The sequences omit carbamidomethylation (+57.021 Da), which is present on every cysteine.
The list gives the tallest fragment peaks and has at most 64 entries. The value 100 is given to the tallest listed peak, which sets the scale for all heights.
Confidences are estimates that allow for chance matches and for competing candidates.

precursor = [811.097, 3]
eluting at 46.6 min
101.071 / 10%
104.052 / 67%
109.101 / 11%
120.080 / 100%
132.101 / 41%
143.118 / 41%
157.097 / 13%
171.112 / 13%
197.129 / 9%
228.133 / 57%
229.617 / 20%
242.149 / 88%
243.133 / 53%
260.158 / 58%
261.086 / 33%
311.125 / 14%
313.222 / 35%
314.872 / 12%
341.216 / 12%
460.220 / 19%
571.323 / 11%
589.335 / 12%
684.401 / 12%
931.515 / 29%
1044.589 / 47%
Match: GLGITFITAGLMALGFMSFSGVQL 0.90
Mods: none; Chemical formula: C113H179N25O30S2; Explained intensity: 86%; Cleavages seen: 8 of 23; Protein's organism: Vibrio cholerae; Observed mass: 2430.269 Da
Marked peaks: 101.071 immonium Q | 104.052 immonium M | 120.080 immonium F | 132.101 y1 | 143.118 a2 | 157.097 int. GV | 171.112 b2 | 228.133 b3 | 242.149 y2-H2O | 243.133 y2-NH3 | 260.158 y2 | 313.222 a4 | 341.216 b4 | 571.323 b6-H2O | 589.335 b6 | 684.401 b7-H2O | 931.515 b10 | 1044.589 b11

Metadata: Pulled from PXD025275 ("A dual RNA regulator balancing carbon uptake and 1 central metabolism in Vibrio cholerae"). Sample: Vibrio cholerae O1 biovar El Tor str. N16961. Recorded for this sample: material: cell lysate immunoprecipitate; genotype: wild type with empty vector control; treatment: anti-FLAG pull-down; medium: LB; time: mid-log phase. Peptides were produced with trypsin as the protease. Fragmentation by HCD; spectra measured on Q Exactive Plus.